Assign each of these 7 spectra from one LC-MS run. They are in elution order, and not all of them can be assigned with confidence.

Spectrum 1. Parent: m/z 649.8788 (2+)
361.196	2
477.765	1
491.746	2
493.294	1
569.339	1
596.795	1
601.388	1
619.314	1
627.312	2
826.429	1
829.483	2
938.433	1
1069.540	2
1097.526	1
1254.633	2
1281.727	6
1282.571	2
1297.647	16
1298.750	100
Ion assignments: -
Putative peptide: unknown

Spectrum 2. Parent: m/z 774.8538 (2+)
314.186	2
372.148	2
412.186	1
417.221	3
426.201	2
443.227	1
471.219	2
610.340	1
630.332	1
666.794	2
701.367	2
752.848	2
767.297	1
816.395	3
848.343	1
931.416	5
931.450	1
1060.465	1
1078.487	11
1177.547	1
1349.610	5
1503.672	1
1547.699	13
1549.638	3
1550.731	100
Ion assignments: 816.395 (y(7)) | 931.416 (y(8)) | 1078.487 (y(9)) | 471.219 (b(5)) | 443.227 (a(5))
Putative peptide: DGQGLFDIPEGMNR
Assignment confidence: low

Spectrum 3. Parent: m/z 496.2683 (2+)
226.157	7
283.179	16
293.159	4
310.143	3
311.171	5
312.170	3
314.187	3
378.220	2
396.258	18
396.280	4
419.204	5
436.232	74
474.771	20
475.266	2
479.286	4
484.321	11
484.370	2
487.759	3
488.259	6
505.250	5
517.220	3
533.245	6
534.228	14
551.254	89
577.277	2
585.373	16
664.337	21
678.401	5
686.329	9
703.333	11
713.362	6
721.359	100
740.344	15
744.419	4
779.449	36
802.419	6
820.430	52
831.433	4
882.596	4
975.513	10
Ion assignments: -
Putative peptide: unknown

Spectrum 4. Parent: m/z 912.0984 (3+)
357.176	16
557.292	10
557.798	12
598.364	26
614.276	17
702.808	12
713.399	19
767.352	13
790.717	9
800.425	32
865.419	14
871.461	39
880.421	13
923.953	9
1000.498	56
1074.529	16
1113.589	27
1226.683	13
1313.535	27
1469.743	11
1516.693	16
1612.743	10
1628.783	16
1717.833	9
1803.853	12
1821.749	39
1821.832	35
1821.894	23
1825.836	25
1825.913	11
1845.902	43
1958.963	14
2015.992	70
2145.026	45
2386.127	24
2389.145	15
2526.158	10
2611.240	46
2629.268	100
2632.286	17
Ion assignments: -
Putative peptide: unassigned

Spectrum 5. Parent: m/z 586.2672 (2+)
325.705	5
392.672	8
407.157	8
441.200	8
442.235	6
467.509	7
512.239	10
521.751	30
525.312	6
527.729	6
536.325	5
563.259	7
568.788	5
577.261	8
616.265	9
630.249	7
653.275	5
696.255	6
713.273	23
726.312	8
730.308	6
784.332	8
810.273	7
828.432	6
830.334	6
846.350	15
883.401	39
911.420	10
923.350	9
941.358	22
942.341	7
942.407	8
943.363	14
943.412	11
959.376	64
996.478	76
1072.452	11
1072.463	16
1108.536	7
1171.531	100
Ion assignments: -
Putative peptide: unidentified

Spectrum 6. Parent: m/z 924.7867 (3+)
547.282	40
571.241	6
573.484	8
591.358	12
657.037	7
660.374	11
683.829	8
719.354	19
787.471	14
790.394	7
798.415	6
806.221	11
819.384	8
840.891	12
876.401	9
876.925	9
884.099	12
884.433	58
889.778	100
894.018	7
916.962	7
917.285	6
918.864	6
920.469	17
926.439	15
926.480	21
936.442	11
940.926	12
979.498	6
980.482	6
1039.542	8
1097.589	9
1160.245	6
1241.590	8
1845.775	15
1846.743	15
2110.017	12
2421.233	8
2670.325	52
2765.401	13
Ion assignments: -
Putative peptide: unidentified

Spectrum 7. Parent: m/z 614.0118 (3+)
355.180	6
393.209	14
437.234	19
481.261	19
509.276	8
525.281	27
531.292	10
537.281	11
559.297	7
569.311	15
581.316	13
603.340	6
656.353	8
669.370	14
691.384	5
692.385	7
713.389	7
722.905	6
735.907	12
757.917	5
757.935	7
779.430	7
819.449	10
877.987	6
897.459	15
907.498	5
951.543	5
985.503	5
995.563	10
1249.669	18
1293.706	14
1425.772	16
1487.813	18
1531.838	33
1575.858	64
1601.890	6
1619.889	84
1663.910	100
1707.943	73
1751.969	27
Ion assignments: -
Putative peptide: unknown

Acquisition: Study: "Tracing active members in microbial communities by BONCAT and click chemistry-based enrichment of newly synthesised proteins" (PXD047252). The study covers Saccharomyces cerevisiae and Escherichia coli str. K-12 substr. W3110. The study develops a workflow to enrich newly synthesised proteins labelled by BONCAT (azidohomoalanine) using click chemistry and streptavidin affinity capture for metaproteomics. It was tested on a mixture of AHA-labelled E. coli shifted from glucose to lactose and unlabelled yeast. It was then applied to a laboratory biogas reactor community shifted from glucose to ethanol. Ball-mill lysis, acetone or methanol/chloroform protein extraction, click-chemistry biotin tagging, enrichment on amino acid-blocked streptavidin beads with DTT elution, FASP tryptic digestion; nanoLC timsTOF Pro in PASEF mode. The digest was prepared with trypsin. Instrument for these spectra: Bruker Daltonics timsTOF series.